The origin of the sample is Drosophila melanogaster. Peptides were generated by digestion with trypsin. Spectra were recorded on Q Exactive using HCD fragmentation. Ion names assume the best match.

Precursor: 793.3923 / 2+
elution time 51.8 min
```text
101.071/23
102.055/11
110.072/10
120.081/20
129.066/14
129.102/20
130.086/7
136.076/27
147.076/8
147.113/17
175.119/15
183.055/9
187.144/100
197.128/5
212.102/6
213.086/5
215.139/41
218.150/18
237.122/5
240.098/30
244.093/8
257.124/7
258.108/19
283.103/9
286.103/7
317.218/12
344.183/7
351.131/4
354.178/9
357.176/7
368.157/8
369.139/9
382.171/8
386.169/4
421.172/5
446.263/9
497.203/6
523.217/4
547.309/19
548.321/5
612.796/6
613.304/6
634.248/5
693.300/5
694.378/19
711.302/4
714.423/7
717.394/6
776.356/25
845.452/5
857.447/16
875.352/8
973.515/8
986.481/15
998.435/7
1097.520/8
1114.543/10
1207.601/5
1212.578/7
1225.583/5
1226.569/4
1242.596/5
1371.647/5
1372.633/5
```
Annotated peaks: 101.071 -> immonium Q; 102.055 -> immonium E; 120.081 -> immonium F; 129.102 -> y1-H2O; 130.086 -> y1-NH3; 136.076 -> immonium Y; 147.113 -> y1; 187.144 -> a2; 197.128 -> b2-H2O; 215.139 -> b2; 218.150 -> y2; 240.098 -> EQ-H2O internal; 257.124 -> QQ internal; 258.108 -> EQ internal; 317.218 -> y3; 344.183 -> b3; 368.157 -> EQQ-H2O internal; 386.169 -> EQQ internal; 421.172 -> QEY internal; 446.263 -> y4; 547.309 -> y5; 612.796 -> y10-H2O^2; 613.304 -> y10-H2O^2 M+1; 694.378 -> y6; 857.447 -> y7; 986.481 -> y8; 1097.520 -> y9-NH3; 1114.543 -> y9; 1225.583 -> y10-NH3; 1242.596 -> y10; 1371.647 -> y11
Putative IDs: {"TLEQQEYFTEVAK": 0.99}
Precursor mass error: +1.8 ppm; Matched intensity: 67%; Cleavages seen: 11 of 12; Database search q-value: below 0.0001; Protein: Ankyrin (Ank, Q24241); Location: 1283-1295